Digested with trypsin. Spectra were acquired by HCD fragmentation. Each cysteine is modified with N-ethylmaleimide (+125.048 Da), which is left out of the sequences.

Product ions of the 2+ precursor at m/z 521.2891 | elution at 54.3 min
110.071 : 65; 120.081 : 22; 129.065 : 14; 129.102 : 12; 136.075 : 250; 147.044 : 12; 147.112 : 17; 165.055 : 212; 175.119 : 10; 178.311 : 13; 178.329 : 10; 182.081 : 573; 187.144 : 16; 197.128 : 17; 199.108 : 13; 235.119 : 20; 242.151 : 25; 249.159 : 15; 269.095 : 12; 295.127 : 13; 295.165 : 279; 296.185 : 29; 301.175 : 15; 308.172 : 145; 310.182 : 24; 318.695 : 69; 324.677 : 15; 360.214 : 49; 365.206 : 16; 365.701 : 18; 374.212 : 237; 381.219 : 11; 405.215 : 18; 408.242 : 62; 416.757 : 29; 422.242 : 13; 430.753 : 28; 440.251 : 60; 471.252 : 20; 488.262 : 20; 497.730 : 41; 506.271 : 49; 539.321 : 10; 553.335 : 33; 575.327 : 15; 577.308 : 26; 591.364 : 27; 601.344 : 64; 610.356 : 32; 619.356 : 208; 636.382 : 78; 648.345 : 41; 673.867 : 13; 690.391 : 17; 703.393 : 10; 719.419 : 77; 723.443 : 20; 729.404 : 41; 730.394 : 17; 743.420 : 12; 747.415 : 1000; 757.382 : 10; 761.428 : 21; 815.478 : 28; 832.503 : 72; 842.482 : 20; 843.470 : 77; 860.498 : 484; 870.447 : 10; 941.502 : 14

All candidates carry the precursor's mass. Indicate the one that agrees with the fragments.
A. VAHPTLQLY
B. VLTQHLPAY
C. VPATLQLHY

Answer: A, VAHPTLQLY.

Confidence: near certain
Peak labels: 110.071 imm(H), 136.075 imm(Y), 182.081 y1, 199.108 internal PT, 235.119 internal HP, 242.151 internal LQ, 295.165 y2, 301.175 b6-H2O 2+, 308.172 b3, 310.182 b6 2+, 365.206 b7-H2O 2+, 365.701 b7-NH3 2+, 374.212 b7 2+, 405.215 y3-H2O, 422.242 b8-NH3 2+, 430.753 b8 2+, 440.251 internal PTLQ, 488.262 b5-H2O, 506.271 b5, 553.335 internal PTLQL, 591.364 a6, 601.344 b6-H2O, 619.356 b6, 719.419 a7, 729.404 b7-H2O, 730.394 b7-NH3, 747.415 b7, 832.503 a8, 842.482 b8-H2O, 843.470 b8-NH3, 860.498 b8